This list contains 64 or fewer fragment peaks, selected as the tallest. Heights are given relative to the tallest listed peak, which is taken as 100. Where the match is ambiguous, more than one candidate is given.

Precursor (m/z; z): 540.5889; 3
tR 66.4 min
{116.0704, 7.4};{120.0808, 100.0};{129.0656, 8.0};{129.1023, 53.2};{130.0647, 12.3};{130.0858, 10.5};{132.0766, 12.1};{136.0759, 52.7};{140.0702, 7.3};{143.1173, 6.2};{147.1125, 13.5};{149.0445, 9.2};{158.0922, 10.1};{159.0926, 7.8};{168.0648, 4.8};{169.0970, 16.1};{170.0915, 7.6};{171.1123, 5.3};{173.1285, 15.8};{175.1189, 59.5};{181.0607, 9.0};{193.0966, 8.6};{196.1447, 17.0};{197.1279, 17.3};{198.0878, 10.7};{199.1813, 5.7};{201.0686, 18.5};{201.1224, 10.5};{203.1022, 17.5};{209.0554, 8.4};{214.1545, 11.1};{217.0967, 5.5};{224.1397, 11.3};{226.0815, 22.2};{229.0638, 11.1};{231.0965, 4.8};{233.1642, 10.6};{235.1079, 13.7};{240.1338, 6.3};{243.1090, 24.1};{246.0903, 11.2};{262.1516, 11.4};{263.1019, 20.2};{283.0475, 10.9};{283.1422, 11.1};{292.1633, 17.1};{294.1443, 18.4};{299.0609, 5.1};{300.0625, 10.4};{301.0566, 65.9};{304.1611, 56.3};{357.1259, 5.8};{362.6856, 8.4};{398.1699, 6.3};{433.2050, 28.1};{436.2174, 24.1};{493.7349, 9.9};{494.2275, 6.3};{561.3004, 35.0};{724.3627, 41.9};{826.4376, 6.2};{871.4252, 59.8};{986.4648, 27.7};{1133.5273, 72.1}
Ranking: {"MNQIFDFYKEER": 0.50, "MNQLFDFYKEER": 0.50}
Peak assignments, taking the likeliest candidate: {"imm(F)": 120.0808, "y8": 1133.5273, "y6": 871.4252, "y1": 175.1189, "y2": 304.1611, "imm(Y)": 136.0759, "y5": 724.3627, "y4": 561.3004, "y3": 433.2050, "y7": 986.4648, "int. NQ": 243.1090, "y6^2": 436.2174, "int. FD": 263.1019, "int. YK": 292.1633, "int. FD-CO": 235.1079, "b2": 246.0903, "b2-NH3": 229.0638, "y1-NH3": 158.0922, "y7^2": 493.7349, "y5^2": 362.6856, "b3-NH3": 357.1259}

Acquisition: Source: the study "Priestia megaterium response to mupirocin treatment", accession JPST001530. The specimen is from Priestia megaterium NBRC 15308 = ATCC 14581. Sample conditions: strain: NBRC 15308 (ATCC 14581). Cleavage enzyme: trypsin. Analysis was carried out on Q Exactive.